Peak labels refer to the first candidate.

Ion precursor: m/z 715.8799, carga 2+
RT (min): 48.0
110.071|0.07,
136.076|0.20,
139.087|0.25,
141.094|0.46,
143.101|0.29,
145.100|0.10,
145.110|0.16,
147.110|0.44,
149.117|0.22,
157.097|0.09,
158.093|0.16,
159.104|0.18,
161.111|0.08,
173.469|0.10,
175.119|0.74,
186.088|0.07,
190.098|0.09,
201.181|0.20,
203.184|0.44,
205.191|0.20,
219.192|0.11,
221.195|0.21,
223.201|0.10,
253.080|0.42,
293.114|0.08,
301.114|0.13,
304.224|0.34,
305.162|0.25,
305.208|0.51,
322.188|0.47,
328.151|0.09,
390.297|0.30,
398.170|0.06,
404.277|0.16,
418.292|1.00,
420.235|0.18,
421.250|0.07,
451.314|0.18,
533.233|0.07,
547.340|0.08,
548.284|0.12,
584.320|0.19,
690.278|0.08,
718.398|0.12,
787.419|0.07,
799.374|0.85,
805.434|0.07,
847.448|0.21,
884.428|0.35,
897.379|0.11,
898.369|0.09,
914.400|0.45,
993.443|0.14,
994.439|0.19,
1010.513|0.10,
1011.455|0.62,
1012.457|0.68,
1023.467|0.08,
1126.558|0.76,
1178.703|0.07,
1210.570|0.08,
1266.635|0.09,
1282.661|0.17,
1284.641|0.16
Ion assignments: imm. Y = 136.08, y1-NH3 = 158.09, y1 = 175.12, int(EGN) = 301.11, y2-NH3 = 305.16, y2 = 322.19, b2 = 547.34, y4 = 584.32, b5 = 847.45, y7 = 884.43, b6 = 1010.51
Best match: (itraq8)-IEGNEYVFR (prob. 99%)
Calculated mass: 1429.7508 Da | Backbone bonds with an ion: 5 of 8 | Residues whose order the peaks leave open: I1-E2, G3-E5

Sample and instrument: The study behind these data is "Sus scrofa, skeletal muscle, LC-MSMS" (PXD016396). Sampled organism(s): Sus scrofa domesticus. Muscle lysed in SDS/urea buffer with PMSF, reduced with TCEP, alkylated with iodoacetamide, trypsin digested, iTRAQ 8-plex labelled, pooled and fractionated; nano-LC-MS/MS on an Orbitrap instrument. Recorded for this sample: run type: fraction series; strain: Duroc x Landrace x Large White crossbred; material: longissimus dorsi skeletal muscle; multiplexed diets: control (1.31% lysine), lysine deficiency (0.83% lysine), lysine rescue, pooled reference; fraction: 12. The enzyme used for digestion was trypsin. These are HCD spectra acquired on Orbitrap Fusion.